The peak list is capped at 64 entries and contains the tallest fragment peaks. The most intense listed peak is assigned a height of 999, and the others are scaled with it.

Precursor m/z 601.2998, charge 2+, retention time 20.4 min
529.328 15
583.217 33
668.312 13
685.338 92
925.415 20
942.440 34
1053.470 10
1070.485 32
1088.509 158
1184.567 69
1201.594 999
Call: RQREDQEQL
Confidence: probable
Other contenders: none in contention
PTMs: none; Calculated mass: 1200.5847 Da; Error: +0.3 ppm; Matched intensity: 81%; Bond coverage: 3 of 8; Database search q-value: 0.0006; Observed mass: 1200.585 Da
Annotation:
668.312: b5-NH3
685.338: b5
925.415: b7-NH3
942.440: b7
1053.470: b8-NH3
1070.485: b8
1201.594: prec

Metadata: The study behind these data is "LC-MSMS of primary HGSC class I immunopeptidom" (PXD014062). Sample from Homo sapiens. Recorded for this sample: material: ovarian tumor tissue; clinical group: high-grade serous ovarian carcinoma; extract: MHC class I immunoprecipitated peptides (W6/32). The peptides were measured without protease digestion. Spectra from Q Exactive HF.